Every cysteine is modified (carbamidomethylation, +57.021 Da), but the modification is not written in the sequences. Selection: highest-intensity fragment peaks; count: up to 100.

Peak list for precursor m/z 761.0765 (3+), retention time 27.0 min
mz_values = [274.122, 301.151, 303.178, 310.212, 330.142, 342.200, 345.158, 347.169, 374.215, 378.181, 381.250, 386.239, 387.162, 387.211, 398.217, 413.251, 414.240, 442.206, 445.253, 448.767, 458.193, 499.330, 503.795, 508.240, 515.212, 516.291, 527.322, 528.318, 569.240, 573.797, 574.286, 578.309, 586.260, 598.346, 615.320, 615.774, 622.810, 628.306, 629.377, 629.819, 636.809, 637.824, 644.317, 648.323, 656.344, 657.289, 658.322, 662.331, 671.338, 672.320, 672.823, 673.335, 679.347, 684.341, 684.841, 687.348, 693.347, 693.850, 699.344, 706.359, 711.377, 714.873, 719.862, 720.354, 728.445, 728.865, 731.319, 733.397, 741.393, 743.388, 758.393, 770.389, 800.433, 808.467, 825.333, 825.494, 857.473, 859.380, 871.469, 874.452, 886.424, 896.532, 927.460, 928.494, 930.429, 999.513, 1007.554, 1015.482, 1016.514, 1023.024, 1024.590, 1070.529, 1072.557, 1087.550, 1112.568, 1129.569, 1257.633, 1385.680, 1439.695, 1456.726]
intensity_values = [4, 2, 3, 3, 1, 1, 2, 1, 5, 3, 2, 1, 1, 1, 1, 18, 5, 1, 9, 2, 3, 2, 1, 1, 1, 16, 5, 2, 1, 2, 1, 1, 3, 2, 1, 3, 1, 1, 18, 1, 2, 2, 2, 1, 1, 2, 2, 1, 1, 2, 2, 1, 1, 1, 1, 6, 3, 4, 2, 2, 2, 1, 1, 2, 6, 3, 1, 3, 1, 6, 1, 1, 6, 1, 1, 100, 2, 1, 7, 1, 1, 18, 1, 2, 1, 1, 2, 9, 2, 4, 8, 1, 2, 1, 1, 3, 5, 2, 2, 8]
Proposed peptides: {"GKDILCLAGSGGQQAPVLAAAGAR": 0.99}
Modified residues: only the fixed ones | Formula: C96H165N31O31S | Calculated mass: 2280.2008 Da | Error: +3.0 ppm | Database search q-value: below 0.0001
Annotation:
* 274.12 = int(LC)
* 301.15 = b3+
* 303.18 = y3+
* 310.21 = int(PVL)
* 330.14 = int(SGGQ)
* 342.20 = int(DIL)
* 345.16 = int(CLA)
* 374.22 = y4+
* 381.25 = int(APVL)
* 386.24 = a4+
* 413.25 = y9++
* 414.24 = b4+
* 445.25 = y5+
* 448.77 = y10++
* 516.29 = y6+
* 527.32 = b5+
* 629.38 = y7+
* 684.34 = b14-H2O++
* 684.84 = b14-NH3++
* 687.35 = b6+
* 693.35 = b14++
* 693.85 = b14++ isotope
* 719.86 = b15-H2O++
* 720.35 = b15-NH3++
* 728.45 = y8+
* 728.87 = b15++
* 741.39 = y17++
* 800.43 = b7+
* 808.47 = y9-NH3+
* 825.49 = y9+
* 871.47 = b8+
* 874.45 = b18-H2O++
* 896.53 = y10+
* 928.49 = b9+
* 1007.55 = y11-NH3+
* 1024.59 = y11+
* 1072.56 = b11+
* 1129.57 = b12+
* 1257.63 = b13+
* 1385.68 = b14+
* 1439.70 = b15-NH3+
* 1456.73 = b15+

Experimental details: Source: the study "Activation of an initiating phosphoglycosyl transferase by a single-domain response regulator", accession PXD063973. The sample was obtained from Myxococcus xanthus DK 1622. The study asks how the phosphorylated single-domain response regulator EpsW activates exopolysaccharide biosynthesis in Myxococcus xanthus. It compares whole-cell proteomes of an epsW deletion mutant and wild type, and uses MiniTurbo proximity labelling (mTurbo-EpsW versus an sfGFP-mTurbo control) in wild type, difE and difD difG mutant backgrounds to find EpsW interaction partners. Sample details: strain: DK1622 background; material: cells. The protease used was trypsin. Note that the data were acquired on Orbitrap Exploris 480 with HCD fragmentation.